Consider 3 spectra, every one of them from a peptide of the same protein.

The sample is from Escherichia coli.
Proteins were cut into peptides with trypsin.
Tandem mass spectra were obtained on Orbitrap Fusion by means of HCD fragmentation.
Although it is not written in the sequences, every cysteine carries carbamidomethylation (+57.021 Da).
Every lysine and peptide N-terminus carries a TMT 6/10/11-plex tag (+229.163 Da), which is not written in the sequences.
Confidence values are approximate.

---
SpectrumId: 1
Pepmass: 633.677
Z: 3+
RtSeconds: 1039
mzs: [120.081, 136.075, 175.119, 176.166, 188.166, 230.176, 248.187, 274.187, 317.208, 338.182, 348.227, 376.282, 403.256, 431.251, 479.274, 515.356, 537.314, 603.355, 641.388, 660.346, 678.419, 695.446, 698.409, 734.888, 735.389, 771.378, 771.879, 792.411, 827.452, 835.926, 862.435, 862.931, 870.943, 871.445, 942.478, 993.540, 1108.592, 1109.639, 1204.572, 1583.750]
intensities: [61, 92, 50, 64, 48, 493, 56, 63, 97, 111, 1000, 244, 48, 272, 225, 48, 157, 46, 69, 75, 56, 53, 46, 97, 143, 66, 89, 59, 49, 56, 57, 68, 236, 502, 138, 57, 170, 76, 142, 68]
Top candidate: SNPLGEDFDYRK
Confidence: 0.99
Not ruled out: -
Annotated peaks: 120.08 F immonium | 136.08 Y immonium | 317.21 b1 | 348.23 y3^2 | 376.28 y1 | 403.26 a2 | 431.25 b2 | 479.27 y5^2 | 515.36 y2-NH3 | 641.39 b4 | 678.42 y3-NH3 | 695.45 y3 | 698.41 b5 | 734.89 y10^2 | 735.39 y10^2 iso1 | 827.45 b6 | 942.48 b7 | 1204.57 b9

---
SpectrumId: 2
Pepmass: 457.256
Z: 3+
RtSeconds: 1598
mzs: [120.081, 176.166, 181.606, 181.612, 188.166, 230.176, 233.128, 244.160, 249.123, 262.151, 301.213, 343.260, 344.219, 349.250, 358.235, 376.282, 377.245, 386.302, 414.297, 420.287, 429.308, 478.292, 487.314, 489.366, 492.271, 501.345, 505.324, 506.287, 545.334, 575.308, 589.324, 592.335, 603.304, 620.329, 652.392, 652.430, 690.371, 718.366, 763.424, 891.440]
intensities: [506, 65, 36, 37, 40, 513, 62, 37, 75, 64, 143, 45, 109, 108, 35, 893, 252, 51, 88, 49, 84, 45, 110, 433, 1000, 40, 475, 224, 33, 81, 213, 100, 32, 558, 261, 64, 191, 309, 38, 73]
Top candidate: FDPEFEK
Confidence: 0.99
Not ruled out: -
Annotated peaks: 120.08 F immonium | 244.16 y2-H2O^2 | 349.25 a1 | 376.28 y1 | 377.25 b1 | 487.31 y2-H2O | 492.27 b2 | 505.32 y2 | 589.32 b3 | 652.39 y3 | 690.37 a4 | 718.37 b4 | 763.42 y4-H2O

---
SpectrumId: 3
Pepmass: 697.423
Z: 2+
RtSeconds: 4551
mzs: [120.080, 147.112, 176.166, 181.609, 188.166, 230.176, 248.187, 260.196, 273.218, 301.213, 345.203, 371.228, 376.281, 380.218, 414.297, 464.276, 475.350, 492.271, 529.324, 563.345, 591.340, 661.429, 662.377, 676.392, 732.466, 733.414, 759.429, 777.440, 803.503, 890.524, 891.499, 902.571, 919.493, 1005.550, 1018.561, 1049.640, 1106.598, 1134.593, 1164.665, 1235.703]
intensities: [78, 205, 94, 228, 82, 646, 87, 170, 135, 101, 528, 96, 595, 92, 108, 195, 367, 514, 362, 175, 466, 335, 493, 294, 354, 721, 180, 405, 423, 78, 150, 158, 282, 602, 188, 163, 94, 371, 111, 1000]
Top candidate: DFVAAWVK
Confidence: 0.99
Not ruled out: -
Annotated peaks: 120.08 F immonium | 345.20 b1 | 376.28 y1 | 464.28 a2 | 475.35 y2 | 492.27 b2 | 563.35 a3 | 591.34 b3 | 661.43 y3 | 662.38 b4 | 732.47 y4 | 733.41 b5 | 803.50 y5 | 891.50 a6 | 902.57 y6 | 919.49 b6 | 1018.56 b7 | 1049.64 y7

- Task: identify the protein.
  Catalase-peroxidase 1 (katG1, Q7A978).

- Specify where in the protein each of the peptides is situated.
  SNPLGEDFDYRK (53-64), FDPEFEK (382-388), DFVAAWVK (709-716).

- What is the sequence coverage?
  4% (27 of 726 residues).